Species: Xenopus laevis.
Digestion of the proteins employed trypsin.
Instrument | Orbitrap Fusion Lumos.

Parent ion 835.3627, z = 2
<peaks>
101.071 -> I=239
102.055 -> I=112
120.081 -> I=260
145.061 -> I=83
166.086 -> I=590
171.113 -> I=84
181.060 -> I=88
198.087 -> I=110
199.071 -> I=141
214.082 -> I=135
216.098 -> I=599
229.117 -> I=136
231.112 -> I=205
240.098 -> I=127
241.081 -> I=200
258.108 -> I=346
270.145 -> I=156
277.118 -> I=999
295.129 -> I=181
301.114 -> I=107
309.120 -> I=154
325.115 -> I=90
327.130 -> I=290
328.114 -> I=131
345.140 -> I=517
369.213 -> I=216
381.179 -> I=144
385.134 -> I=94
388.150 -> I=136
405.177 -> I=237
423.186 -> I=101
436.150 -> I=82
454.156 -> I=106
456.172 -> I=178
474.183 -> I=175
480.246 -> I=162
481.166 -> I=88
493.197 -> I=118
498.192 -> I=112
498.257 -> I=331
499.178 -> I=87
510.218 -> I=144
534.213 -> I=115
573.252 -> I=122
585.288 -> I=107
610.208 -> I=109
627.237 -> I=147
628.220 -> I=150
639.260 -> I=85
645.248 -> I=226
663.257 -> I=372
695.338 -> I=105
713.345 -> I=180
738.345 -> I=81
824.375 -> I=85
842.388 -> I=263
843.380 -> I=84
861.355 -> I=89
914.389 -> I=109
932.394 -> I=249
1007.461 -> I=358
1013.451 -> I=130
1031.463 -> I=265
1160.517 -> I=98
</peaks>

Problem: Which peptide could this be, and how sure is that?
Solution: GSSSSQEPTAVESQEF
Estimated confidence: 99%

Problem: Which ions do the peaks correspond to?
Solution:
ion	m/z
y1 +F	166.086
y2 +E	295.129
y3 +Q	423.186
y4 +S	510.218
y5 +E	639.260
y9	1007.461
b2 +GS	145.061
b6	534.213
b7 +E	663.257
b9 +PT	861.355
b10 +A	932.394
b11 +V	1031.463
y2-H2O	277.118
y3-H2O	405.177
y4-NH3	493.197
b3-H2O	214.082
b4-H2O	301.114
b5-H2O	388.150
b7-H2O	645.248
b10-H2O	914.389
b11-H2O	1013.451
int AV	171.113
int SQ-H2O	198.087
int SQ	216.098
int VE	229.117
int QE-H2O	240.098
int QE	258.108
int PTA	270.145
int SQE-H2O	327.130
int SQE	345.140
int PTAV	369.213
int ESQE	474.183
int PTAVE	498.257
int PTAVES	585.288
imm Q	101.071
imm E	102.055
imm F	120.081